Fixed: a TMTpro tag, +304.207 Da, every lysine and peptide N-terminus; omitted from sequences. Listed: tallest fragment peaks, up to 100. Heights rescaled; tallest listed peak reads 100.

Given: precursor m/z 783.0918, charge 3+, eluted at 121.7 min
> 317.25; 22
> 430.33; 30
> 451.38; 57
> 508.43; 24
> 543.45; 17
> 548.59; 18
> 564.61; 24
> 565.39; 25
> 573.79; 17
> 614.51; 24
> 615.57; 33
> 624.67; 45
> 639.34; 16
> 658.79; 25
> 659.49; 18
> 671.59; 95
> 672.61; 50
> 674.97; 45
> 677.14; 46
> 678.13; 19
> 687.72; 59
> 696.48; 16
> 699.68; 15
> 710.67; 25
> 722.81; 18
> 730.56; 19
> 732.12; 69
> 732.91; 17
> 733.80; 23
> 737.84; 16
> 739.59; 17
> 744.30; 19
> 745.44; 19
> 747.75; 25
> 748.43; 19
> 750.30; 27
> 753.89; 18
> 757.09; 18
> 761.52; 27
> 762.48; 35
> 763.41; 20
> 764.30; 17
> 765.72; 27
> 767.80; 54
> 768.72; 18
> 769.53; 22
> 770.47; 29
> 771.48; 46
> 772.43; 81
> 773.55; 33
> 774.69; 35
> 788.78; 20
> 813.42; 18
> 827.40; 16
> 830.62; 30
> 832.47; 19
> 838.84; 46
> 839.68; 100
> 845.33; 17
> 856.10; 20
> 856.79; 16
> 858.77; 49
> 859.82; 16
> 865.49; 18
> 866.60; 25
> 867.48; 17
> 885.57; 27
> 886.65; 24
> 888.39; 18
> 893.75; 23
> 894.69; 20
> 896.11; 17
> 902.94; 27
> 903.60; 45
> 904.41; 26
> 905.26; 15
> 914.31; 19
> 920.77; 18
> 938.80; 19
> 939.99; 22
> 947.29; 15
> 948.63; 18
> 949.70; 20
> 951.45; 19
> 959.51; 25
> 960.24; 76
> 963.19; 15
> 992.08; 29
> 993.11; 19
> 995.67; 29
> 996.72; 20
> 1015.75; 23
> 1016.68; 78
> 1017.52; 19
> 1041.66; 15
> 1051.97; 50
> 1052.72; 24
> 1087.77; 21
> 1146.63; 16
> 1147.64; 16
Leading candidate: EDPWNSITSGALTGAILAAR
Conf.: strong
Mods: only the fixed ones
Molecular formula: C97[13C]7H168N26[15N]2O33
Calculated monoisotopic mass: 2346.2504 Da
Mass error: +1.3 ppm
Bond coverage: 11 of 19
Source protein: Mitochondrial import inner membrane translocase subunit Tim17-A (TIMM17A, Q99595)
Observed mass: 2346.254 Da
Stretches of unproven order: E1-W4, N5-I7, T8-G10, A19-R20
Fragment assignments:
317.25: y3
430.33: y4
543.45: y5
614.51: y6
671.59: y7
672.61: y7 M+1
696.48: b10²⁺
732.12: b11²⁺
772.43: y8
773.55: y8 M+1
832.47: b4
838.84: b13²⁺
885.57: y9
902.94: b15²⁺
959.51: b16²⁺
1051.97: b18²⁺
1146.63: b7

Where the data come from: The sample under study is from Homo sapiens. Proteins were digested with trypsin. Instrument: Orbitrap Fusion Lumos, CID. Low-resolution MS/MS; allow 0.5 m/z on fragment masses.